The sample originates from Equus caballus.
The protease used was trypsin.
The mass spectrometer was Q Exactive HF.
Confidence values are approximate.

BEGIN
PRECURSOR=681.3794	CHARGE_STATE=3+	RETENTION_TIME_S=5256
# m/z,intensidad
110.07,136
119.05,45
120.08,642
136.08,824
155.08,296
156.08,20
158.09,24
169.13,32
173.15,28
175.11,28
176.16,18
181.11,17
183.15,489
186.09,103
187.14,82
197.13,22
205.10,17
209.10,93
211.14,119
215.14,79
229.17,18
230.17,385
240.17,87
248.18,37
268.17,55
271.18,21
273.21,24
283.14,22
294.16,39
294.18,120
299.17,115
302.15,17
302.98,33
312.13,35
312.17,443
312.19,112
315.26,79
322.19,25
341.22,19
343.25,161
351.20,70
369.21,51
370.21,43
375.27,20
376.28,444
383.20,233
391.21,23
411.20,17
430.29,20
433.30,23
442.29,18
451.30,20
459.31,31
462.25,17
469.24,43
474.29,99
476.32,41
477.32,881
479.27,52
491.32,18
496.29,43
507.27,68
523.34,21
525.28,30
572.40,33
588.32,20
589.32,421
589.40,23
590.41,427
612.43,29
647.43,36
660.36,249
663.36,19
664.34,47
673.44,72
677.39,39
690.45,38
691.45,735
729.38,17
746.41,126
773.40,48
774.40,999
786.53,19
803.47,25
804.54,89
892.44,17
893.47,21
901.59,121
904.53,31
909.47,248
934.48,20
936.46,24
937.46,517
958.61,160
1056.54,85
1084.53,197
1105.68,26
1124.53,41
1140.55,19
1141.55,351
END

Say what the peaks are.
120.08 is immonium F, 136.08 is immonium Y, 155.08 is GP internal, 158.09 is AN-CO internal, 183.15 is PI-CO internal, 186.09 is AN internal, 187.14 is IT-CO internal, 197.13 is IT-H2O internal, 205.10 is FG internal, 211.14 is PI internal, 215.14 is IT internal, 230.17 is tag ion, 268.17 is GPI internal, 294.18 is PIT-H2O internal, 302.15 is FGP internal, 312.19 is PIT internal, 315.26 is a1, 343.25 is b1, 369.21 is GPIT internal, 376.28 is y1, 442.29 is y6-H2O^2, 451.30 is y6^2, 459.31 is y2-H2O, 474.29 is b2, 477.32 is y2, 572.40 is y3-H2O, 589.32 is b3, 590.41 is y3, 660.36 is b4, 673.44 is y4-H2O, 691.45 is y4, 746.41 is a5, 774.40 is b5, 786.53 is y5-H2O, 804.54 is y5, 901.59 is y6, 909.47 is a6, 937.46 is b6, 958.61 is y7, 1056.54 is a7, 1084.53 is b7, 1105.68 is y8, 1124.53 is b8-NH3, 1141.55 is b8

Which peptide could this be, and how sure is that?
* [+229.1629]-IMDANYFGPITLTK[+229.1629]	firm

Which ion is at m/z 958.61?
The ion y7 accounts for m/z 958.61: the last 7 residues (GPITLTK), charge 1+.

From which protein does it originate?
Dehydrogenase/reductase SDR family member 7C (DHRS7C, F7AS64), residues 147 to 160.

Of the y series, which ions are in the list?
y1, y2, y3, y4, y5, y6, y7 and y8.